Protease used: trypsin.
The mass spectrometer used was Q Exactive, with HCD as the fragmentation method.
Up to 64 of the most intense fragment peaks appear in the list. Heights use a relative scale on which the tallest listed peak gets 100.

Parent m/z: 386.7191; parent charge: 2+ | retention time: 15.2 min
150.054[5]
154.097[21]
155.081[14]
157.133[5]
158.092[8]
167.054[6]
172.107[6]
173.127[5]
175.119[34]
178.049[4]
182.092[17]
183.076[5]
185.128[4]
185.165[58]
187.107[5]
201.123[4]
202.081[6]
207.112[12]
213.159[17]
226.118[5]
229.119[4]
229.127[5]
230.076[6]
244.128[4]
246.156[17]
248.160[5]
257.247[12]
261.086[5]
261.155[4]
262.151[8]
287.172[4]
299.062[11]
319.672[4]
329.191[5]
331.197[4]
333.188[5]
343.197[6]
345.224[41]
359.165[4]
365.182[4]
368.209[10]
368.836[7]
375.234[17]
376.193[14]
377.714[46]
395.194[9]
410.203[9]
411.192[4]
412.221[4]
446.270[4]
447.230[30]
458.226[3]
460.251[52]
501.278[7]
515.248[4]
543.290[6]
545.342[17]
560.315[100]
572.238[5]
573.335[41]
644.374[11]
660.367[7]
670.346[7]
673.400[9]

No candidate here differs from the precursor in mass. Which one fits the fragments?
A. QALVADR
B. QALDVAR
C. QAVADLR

B, i.e. QALDVAR. The b and y ions that match come to 5 for A, 7 for B and 4 for C.

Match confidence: 0.99
Peak annotations: y1-NH3 at 158.092, a2 at 172.107, y1 at 175.119, b2-H2O at 182.092, b2-NH3 at 183.076, y2-NH3 at 229.127, y2 at 246.156, y5 2+ at 287.172, y3 at 345.224, precursor-H2O 2+ at 377.714, b4-H2O at 410.203, y4 at 460.251, y5 at 573.335, y6 at 644.374